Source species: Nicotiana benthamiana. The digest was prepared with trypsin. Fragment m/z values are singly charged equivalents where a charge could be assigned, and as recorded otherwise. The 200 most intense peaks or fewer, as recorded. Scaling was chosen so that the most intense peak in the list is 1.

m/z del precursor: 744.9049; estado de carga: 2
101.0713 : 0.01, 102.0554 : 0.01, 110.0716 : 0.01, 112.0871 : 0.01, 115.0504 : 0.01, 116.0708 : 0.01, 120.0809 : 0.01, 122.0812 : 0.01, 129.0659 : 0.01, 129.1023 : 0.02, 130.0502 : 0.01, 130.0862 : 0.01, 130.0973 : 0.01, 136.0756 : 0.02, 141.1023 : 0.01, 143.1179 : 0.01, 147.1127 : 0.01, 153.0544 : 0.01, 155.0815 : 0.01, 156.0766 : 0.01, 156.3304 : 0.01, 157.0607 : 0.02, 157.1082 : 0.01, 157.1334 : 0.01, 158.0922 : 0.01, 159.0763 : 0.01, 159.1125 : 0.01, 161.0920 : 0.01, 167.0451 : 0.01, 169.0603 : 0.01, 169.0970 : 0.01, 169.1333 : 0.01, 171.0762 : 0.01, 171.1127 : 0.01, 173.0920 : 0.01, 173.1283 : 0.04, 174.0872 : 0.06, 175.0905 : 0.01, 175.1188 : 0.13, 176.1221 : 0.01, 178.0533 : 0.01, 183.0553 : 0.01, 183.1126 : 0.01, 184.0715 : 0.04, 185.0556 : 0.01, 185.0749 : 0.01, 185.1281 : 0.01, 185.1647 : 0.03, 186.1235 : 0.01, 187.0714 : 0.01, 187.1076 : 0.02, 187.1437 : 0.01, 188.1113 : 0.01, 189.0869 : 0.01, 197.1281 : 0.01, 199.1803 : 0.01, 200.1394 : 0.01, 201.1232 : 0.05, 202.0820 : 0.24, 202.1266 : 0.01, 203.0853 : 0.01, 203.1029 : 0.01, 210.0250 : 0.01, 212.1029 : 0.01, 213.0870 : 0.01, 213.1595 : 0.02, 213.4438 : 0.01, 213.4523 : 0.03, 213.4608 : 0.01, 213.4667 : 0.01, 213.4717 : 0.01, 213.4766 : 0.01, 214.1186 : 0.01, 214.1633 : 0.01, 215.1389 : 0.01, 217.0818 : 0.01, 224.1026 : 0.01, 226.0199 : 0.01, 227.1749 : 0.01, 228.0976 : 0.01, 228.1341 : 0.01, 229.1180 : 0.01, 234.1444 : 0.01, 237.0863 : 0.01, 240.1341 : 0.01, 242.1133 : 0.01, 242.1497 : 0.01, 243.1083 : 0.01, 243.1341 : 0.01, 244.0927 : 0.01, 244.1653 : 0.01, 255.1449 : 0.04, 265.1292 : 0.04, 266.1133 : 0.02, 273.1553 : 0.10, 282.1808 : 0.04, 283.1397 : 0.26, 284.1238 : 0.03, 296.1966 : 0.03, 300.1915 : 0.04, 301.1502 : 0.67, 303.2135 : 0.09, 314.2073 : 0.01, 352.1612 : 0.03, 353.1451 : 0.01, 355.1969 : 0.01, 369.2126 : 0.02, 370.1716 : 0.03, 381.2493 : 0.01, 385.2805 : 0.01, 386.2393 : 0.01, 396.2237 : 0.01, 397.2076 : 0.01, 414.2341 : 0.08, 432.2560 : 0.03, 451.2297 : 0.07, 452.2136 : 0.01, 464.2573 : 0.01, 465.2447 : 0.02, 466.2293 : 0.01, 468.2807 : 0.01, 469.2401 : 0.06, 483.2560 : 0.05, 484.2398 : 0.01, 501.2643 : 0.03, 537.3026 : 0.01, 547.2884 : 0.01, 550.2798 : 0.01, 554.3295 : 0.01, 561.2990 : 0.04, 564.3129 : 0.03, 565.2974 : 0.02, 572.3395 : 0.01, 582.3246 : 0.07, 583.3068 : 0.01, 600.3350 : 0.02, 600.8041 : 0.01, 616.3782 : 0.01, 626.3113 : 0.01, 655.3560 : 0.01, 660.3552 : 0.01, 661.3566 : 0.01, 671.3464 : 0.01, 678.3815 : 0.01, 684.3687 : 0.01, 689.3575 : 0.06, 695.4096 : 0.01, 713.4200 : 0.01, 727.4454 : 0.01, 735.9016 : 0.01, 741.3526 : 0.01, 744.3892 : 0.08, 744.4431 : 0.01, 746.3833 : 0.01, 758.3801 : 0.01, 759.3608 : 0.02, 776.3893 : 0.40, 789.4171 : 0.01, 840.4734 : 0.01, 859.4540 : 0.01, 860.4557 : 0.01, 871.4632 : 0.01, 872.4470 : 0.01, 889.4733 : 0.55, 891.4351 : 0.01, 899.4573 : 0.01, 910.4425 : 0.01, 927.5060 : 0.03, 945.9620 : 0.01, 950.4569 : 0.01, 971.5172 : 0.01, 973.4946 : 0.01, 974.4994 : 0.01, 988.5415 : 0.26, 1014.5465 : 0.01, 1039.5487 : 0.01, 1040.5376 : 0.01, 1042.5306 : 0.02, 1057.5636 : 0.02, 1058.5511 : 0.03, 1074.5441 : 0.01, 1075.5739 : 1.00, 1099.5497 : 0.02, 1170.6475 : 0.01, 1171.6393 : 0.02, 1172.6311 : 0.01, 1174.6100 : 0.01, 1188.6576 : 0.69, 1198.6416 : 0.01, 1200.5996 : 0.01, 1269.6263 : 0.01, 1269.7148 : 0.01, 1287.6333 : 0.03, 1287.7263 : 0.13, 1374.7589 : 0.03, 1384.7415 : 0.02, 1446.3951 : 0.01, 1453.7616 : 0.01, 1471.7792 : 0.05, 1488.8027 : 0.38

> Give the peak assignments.
y_1 at 175.12 | y_2 at 303.21 | y_3 at 432.26 | y_4 at 561.30 | y_5 at 689.36 | y_6 at 776.39 | y_7 at 889.47 | y_8 at 988.54 | y_9 at 1075.57 | y_10 at 1188.66 | y_11 at 1287.73 | y_12 at 1374.76 | b_2 at 202.08 | b_3 at 301.15 | b_4 at 414.23 | b_5 at 501.26 | b_6 at 600.34 | b_7 at 713.42 | y_1-H2O at 157.11 | y_1-NH3 at 158.09 | y_5-H2O at 671.35 | y_6-H2O at 758.38 | y_6-NH3 at 759.36 | y_7-H2O at 871.46 | y_7-NH3 at 872.45 | y_8-NH3 at 971.52 | y_9-NH3 at 1058.55 | y_10-H2O at 1170.65 | y_10-NH3 at 1171.64 | y_11-H2O at 1269.71 | b_2-H2O at 184.07 | b_2-NH3 at 185.06 | b_3-H2O at 283.14 | b_3-NH3 at 284.12 | b_4-H2O at 396.22 | b_4-NH3 at 397.21 | b_5-H2O at 483.26 | b_5-NH3 at 484.24 | b_6-H2O at 582.32 | b_6-NH3 at 583.31 | b_7-H2O at 695.41 | b_10-H2O at 1039.55 | a_2 at 174.09 | a_3 at 273.16 | a_4 at 386.24 | a_6 at 572.34 | p-H2O++ at 735.90 | p at 1488.80 | int SV-CO at 159.11 | int SV-H2O at 169.10 | int IS-CO at 173.13 | int IS-H2O at 183.11 | int VI-CO at 185.16 | int SV at 187.11 | int IS at 201.12 | int VI at 213.16 | int SVI-H2O at 282.18 | int SVI at 300.19 | immonium Q at 101.07 | immonium E at 102.06 | immonium R-NH3 at 112.09 | a_2 13C at 175.09 | y_1 13C at 176.12 | b_2-H2O 13C at 185.07 | int SV 13C at 188.11 | int IS 13C at 202.13 | b_2 13C at 203.09

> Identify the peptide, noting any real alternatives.
NSVISVISQEEKR (99%)

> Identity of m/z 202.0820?
The signal at m/z 202.0820 is annotated b_2: the first 2 residues (NS), charge 1+.

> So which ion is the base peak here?
The peak at m/z 1075.5739 is assigned to y_9, which represents the last 9 residues (SVISQEEKR), charge 1+.

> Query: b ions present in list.
b2, b3, b4, b5, b6 and b7.

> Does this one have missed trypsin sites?
1 left uncut: after K12.